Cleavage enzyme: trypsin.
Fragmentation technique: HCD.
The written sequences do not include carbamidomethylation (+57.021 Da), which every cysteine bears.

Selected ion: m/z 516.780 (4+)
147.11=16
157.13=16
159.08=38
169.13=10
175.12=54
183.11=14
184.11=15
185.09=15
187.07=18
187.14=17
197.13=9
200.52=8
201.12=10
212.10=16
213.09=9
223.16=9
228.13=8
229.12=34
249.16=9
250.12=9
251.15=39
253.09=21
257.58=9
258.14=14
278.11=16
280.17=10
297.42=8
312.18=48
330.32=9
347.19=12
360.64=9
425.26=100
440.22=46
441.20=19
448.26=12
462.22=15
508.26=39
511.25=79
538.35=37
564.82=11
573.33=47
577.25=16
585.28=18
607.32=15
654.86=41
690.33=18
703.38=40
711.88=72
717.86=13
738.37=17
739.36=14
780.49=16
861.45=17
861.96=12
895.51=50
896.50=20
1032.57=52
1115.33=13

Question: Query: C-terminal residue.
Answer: It is arginine (R).

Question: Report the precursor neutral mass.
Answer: 2063.091 Da = 4 × (m/z − 1.00728).

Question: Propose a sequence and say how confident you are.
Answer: QTLDALNYLHDNKIIHR
Estimated confidence: 0.99

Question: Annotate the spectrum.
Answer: {"159.08": "int(DA-CO)", "175.12": "y1", "187.07": "int(DA)", "201.12": "int(LD-CO)", "212.10": "b2-H2O", "213.09": "b2-NH3", "223.16": "int(LH-CO)", "228.13": "int(LN)", "229.12": "int(LD)", "250.12": "int(NY-CO)", "251.15": "int(LH)", "253.09": "int(HD)", "278.11": "int(NY)", "312.18": "y2", "425.26": "y3", "440.22": "b4-H2O", "441.20": "b4-NH3", "448.26": "y7(2+)", "511.25": "b5-H2O", "538.35": "y4", "564.82": "y9-NH3(2+)", "573.33": "y9(2+)", "654.86": "y10(2+)", "703.38": "y11-NH3(2+)", "711.88": "y11(2+)", "738.37": "b7-H2O", "739.36": "b7-NH3", "780.49": "y6", "861.45": "y14(2+)", "895.51": "y7", "1032.57": "y8"}